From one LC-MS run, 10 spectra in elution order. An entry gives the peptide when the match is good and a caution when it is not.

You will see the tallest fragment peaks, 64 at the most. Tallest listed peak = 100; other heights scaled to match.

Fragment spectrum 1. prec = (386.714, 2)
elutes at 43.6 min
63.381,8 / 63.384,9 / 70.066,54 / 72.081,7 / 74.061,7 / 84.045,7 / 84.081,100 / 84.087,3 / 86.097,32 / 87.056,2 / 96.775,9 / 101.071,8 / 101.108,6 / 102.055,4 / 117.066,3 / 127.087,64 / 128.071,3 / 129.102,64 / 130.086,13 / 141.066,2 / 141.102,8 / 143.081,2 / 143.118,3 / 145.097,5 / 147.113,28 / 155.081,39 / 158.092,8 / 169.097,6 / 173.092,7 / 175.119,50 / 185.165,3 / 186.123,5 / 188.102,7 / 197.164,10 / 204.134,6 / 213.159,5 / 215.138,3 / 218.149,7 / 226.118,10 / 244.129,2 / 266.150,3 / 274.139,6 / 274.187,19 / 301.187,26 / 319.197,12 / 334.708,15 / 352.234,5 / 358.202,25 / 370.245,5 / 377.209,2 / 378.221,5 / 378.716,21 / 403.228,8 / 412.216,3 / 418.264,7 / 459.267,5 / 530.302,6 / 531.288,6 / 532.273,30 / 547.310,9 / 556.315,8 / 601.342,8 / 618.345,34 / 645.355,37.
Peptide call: GPAEVTAK (99%)
Elemental formula: C33H57N9O12 | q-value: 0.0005 | Termini: one end was not made by the enzyme
Interpreted peaks: imm(P) (70.066), imm(V) (72.081), imm(T) (74.061), imm(E-H2O) (84.045), imm(K-NH3) (84.081), imm(K) (101.108), imm(E) (102.055), a2 (127.087), y1-H2O (129.102), y1-NH3 (130.086), y1 (147.113), b2 (155.081), y2 (218.149), b3 (226.118), y3-H2O (301.187), y3 (319.197), y7++ (358.202), y4 (418.264), y5 (547.310), y6 (618.345)

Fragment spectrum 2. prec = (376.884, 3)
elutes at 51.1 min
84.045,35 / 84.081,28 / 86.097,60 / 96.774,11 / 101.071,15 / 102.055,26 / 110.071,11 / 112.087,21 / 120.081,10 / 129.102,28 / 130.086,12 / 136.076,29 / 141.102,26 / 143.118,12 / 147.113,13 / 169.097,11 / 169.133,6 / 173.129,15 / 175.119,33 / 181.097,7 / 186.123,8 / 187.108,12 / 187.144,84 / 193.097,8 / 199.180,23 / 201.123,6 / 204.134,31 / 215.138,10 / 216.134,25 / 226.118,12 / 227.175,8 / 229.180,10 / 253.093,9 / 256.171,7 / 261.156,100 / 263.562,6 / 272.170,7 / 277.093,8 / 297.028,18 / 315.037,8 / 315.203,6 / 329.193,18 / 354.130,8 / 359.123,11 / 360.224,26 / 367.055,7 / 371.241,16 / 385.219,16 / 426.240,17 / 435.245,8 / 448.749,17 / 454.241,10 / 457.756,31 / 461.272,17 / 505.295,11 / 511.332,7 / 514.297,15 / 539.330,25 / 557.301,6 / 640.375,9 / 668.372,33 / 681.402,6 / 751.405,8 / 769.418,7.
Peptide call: no confident match

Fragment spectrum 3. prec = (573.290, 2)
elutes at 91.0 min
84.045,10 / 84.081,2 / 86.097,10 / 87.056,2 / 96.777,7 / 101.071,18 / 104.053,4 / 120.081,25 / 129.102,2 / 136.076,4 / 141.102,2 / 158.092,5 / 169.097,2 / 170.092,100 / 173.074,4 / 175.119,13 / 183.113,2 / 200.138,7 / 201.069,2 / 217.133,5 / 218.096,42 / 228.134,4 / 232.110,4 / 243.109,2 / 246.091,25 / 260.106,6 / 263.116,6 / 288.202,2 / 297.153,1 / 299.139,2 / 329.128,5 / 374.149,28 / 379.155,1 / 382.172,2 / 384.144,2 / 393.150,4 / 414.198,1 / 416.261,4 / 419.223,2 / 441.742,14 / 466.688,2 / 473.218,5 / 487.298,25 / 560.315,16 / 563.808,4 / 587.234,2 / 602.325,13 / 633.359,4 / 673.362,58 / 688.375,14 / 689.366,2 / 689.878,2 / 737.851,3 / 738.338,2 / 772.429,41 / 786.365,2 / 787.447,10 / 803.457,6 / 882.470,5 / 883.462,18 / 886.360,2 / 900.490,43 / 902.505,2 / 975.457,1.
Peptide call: [+57.0215]-GMQVADAQLR (60%); GM[+57.0215]QVADAQLR (10%)
Too few site-determining ions to place the modification firmly.
Interpreted peaks for the leading candidate: imm(Q-NH3) (84.045), imm(L/I) (86.097), a1 (87.056), imm(Q) (101.071), imm(M) (104.053), y1-NH3 (158.092), y1 (175.119), int QV-CO (200.138), a2 (218.096), int QV (228.134), int MQ-CO (232.110), b2 (246.091), int MQ (260.106), y2 (288.202), b3 (374.149), int QVAD (414.198), y3 (416.261), y8-H2O++ (441.742), b4 (473.218), y4 (487.298), y5 (602.325), y6 (673.362), y7 (772.429), y8-H2O (882.470), y8-NH3 (883.462), y8 (900.490)

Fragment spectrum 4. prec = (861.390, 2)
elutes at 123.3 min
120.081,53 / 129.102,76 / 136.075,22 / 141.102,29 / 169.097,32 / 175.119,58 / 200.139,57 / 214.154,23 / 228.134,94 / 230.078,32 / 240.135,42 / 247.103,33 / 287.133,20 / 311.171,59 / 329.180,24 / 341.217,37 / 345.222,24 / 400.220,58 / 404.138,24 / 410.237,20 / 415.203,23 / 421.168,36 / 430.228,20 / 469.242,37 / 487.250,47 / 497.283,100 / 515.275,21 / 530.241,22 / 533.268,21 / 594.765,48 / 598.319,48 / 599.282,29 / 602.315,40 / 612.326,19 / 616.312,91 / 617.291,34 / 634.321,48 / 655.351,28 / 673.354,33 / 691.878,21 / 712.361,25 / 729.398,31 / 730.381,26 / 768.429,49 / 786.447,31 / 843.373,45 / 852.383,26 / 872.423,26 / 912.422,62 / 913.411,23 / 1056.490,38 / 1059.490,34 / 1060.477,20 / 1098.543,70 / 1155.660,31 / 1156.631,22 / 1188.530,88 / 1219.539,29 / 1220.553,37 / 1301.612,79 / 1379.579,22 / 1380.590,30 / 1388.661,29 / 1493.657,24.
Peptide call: [+57.0215]-SNRPEDGVFEISSNN (65%)
Interpreted peaks: imm(F) (120.081), y2-NH3 (230.078), y2 (247.103), y4-NH3 (404.138), b3 (415.203), y4 (421.168), b9++ (530.241), b10++ (594.765), precursor-H2O++ (852.383), b8 (912.422), b9 (1059.490), b10 (1188.530), b11 (1301.612), b12 (1388.661)

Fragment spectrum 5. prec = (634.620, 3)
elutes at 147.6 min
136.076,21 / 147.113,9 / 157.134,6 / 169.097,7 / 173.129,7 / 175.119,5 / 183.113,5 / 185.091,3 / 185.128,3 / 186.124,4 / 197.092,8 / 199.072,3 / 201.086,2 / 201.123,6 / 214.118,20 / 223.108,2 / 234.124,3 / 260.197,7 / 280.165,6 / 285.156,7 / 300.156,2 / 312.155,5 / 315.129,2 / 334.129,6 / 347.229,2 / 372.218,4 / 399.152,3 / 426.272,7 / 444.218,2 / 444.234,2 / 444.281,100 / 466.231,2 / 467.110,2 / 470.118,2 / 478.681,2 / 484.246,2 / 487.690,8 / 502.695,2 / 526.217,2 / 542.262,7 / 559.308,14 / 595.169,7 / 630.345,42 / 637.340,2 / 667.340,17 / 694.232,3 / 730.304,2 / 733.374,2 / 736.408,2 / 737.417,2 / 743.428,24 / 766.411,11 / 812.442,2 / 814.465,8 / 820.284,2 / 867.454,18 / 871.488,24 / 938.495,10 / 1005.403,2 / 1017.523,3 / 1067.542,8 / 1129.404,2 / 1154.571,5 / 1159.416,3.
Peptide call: VNAEQVSSYGALADPSLK and an iron(III) ion in place of three protons (+52.911 Da), position not fixed by the fragments (90%)
Interpreted peaks: imm(Y) (136.076), y1 (147.113), int AL-CO (157.134), int SL-CO (173.129), int SL-H2O (183.113), int PS (185.091), int AL (185.128), a2 (186.124), b2-NH3 (197.092), int SL (201.123), b2 (214.118), y2 (260.197), b3 (285.156), int LAD (300.156), y3 (347.229), y7++ (372.218), y4-H2O (426.272), y4 (444.281), b4 (467.110), y5 (559.308), b5 (595.169), y6 (630.345), b6 (694.232), y7 (743.428), y8 (814.465), y9 (871.488), y10-NH3 (1017.523), b11 (1159.416)

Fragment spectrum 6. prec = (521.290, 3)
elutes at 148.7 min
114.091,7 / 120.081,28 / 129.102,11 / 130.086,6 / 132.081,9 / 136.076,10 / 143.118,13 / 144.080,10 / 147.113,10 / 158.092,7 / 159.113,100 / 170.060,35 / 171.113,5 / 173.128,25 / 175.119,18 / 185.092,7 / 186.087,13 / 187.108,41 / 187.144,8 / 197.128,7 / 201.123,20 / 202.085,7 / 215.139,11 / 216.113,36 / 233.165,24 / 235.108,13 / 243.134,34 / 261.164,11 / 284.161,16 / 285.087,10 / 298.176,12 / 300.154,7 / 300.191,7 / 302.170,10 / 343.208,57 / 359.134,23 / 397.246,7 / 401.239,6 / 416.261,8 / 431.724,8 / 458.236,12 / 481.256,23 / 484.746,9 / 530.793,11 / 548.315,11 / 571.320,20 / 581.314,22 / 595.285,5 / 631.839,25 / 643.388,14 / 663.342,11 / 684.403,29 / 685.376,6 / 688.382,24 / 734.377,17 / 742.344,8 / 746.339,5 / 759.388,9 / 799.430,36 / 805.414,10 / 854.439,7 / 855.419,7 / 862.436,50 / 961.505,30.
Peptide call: ITSVN[+0.9840]PTFARGAGIR picked at isotope +1 (50%)
Interpreted peaks: imm(F) (120.081), y1-NH3 (158.092), y1 (175.119), a2 (187.144), b2-H2O (197.128), b2 (215.139), b3-H2O (284.161), b3 (302.170), b4 (401.239), y4 (416.261)

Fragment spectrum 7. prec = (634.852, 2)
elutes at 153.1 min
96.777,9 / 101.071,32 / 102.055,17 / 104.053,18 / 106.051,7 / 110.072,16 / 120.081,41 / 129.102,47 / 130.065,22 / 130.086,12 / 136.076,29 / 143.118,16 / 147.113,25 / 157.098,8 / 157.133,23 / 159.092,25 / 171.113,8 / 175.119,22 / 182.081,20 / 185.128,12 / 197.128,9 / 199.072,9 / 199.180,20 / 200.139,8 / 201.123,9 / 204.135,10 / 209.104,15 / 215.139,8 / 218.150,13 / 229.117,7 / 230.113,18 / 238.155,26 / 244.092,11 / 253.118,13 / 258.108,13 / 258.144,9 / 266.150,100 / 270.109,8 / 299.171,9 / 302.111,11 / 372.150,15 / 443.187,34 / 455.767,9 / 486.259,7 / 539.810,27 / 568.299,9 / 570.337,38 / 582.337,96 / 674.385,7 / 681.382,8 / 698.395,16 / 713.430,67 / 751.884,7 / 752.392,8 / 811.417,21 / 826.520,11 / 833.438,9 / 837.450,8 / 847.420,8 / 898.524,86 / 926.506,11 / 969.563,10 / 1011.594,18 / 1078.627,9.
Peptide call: [+57.0215]-AENALPAILSGR (60%); AE[+57.0215]NALPAILSGR (10%)
Too few site-determining ions to place the modification firmly.
Interpreted peaks for the leading candidate: a1 (101.071), imm(E) (102.055), y1 (175.119), a2 (230.113), b2 (258.108), b3 (372.150), b4 (443.187), y7 (713.430), y8 (826.520), b8 (837.450), y10 (1011.594)

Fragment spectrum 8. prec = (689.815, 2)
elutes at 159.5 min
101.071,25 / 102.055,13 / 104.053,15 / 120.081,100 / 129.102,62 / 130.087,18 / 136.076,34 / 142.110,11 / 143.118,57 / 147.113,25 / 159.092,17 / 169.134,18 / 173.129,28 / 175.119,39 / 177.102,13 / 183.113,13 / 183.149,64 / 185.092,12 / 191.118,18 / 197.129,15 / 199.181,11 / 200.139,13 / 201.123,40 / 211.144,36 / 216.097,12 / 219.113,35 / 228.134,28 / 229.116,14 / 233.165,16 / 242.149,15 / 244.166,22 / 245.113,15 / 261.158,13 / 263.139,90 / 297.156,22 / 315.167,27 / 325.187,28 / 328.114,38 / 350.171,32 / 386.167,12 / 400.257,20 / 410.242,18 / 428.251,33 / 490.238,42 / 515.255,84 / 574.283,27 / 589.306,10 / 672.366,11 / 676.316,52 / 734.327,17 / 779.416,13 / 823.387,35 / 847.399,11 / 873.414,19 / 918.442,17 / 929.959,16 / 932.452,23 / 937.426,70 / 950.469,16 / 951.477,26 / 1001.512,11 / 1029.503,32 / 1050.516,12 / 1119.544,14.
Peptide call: DDPINFWGNSGR picked at isotope +1 (99%)
Elemental formula: C60H84N18O20 | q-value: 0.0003
Interpreted peaks: imm(F) (120.081), imm(W) (159.092), y1 (175.119), int PIN (325.187), b3 (328.114), y5 (490.238), y10++ (574.283), y6 (676.316), y7 (823.387), y8 (937.426), y9 (1050.516)

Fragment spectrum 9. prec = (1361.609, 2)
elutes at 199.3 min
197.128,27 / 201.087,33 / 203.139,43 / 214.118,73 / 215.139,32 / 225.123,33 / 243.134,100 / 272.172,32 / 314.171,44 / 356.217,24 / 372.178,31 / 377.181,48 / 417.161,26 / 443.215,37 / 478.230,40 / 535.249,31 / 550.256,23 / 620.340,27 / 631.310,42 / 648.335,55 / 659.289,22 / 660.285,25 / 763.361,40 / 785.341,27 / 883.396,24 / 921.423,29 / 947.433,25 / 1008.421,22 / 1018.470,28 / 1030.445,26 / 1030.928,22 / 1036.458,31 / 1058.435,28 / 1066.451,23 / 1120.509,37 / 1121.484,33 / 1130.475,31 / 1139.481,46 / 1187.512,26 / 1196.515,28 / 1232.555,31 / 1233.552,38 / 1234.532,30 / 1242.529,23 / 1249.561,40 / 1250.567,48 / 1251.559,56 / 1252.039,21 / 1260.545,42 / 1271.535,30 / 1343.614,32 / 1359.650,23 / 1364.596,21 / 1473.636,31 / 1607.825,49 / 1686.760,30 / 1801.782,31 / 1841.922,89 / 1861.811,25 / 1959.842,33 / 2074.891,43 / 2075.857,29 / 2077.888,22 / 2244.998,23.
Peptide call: VNYTGIDGTDGGVNTNNFSEAELELA plus a sodium ion in place of a proton (+21.982 Da), site not determined (40%)
Interpreted peaks: y2 (203.139), b2 (214.118), y3-H2O (314.171), int LEL (356.217), int ELE (372.178), b3 (377.181), int AELE (443.215), b4 (478.230), b5 (535.249), a6 (620.340), b6-NH3 (631.310), b6 (648.335), b7 (763.361), y8 (883.396), b9 (921.423), b10 (1036.458), b13-NH3 (1232.555), b13-NH3 M+1 (1233.552), b13 (1249.561), b13 M+1 (1250.567), y13 (1473.636), y16 (1686.760), y17 (1801.782), y19 (1959.842), y20 (2074.891), b20 (2077.888), y22 (2244.998)

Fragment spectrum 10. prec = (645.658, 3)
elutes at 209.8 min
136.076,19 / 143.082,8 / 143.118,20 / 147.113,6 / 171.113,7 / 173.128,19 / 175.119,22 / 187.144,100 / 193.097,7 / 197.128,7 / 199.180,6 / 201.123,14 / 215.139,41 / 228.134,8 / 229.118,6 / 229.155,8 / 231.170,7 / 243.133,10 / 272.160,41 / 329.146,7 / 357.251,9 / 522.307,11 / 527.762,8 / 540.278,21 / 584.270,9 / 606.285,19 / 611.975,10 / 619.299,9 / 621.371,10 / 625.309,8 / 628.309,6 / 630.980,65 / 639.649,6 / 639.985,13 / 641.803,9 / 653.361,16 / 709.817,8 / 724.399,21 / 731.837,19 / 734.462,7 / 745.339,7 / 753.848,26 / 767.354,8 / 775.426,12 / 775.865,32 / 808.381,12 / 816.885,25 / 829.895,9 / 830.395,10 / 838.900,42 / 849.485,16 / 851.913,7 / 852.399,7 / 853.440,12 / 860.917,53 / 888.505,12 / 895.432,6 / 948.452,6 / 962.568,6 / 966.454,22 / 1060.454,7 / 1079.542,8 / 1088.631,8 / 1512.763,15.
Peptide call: TLGLPTNAYIEALTYTR with a calcium ion in place of two protons (+37.947 Da); the site is not settled (90%)
Interpreted peaks: imm(Y) (136.076), int LG-CO (143.118), int LG (171.113), y1 (175.119), a2 (187.144), b2-H2O (197.128), b2 (215.139), b3 (272.160), y4 (540.278), y9++ (584.270), y16+++ (611.975), precursor-H2O+++ (639.649), precursor-NH3+++ (639.985), y5 (653.361), y6 (724.399), y13-NH3++ (767.354), y13++ (775.865), y15-H2O++ (851.913), y15-NH3++ (852.399), y15++ (860.917)

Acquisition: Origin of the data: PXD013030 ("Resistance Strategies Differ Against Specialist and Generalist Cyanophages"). The study examines how naturally resistant marine Synechococcus cyanobacteria resist infection by specialist and generalist cyanophages, and whether resistance acts outside the cell (blocking entry) or inside it (arrest during infection). Proteomics was run on cyanobacterial cultures infected with cyanophages, plus an uninfected culture. Recorded for this sample: organism: Synechococcus; treatment: cyanophage infection. enzyme=trypsin. Data were collected with HCD fragmentation on Q Exactive.